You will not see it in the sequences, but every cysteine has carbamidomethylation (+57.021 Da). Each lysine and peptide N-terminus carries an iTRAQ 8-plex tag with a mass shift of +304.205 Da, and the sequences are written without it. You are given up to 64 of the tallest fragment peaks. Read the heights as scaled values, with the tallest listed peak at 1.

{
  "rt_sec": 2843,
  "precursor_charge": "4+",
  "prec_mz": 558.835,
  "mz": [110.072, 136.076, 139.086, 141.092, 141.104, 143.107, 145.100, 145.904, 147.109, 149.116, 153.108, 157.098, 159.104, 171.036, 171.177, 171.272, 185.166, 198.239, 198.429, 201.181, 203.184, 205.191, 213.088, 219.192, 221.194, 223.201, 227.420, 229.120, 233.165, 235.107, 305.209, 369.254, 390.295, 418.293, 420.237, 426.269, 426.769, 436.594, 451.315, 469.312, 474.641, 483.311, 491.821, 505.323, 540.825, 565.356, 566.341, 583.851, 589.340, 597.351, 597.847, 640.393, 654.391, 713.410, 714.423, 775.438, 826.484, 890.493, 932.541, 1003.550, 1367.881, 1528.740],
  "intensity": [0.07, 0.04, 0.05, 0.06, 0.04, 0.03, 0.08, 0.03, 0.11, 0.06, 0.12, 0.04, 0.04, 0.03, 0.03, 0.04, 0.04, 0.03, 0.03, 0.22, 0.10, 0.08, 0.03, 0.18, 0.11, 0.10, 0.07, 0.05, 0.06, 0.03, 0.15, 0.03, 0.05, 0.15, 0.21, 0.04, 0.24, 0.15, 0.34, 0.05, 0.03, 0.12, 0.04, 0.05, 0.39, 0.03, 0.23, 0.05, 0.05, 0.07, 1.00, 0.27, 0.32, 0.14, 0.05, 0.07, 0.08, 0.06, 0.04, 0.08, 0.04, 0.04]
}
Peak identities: 451.315 = y_1 +K, 566.341 = y_2 +D, 713.410 = y_3 +F, 826.484 = y_4 +L, 420.237 = b_1 +D, 426.769 = b_2^2 +K, 483.311 = b_3^2 +L, 540.825 = b_4^2 +D, 597.847 = b_5^2 +N, 654.391 = b_6^2 +L, 589.340 = b_5-NH3^2, 305.209 = cleaved tag
Peptide: DKLDNLVLFDK [secure]
Chemical formula: C81[13C]21H170N23[15N]3O28; Theoretical neutral mass: 2231.3293 Da; Intensity explained: 49%; Bond coverage: 10 of 10; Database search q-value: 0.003; Protein match: 40S ribosomal protein S25 (A0A452DR84); Species: Capra hircus; Measured neutral mass: 2231.311 Da

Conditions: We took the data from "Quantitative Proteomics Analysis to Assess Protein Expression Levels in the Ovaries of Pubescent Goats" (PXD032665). Sample: Capra hircus. The sample: strain: Anhui white goat; material: ovary; itraq mix: prepubertal and pubertal ovaries. Digested with trypsin. Acquisition instrument: Q Exactive HF.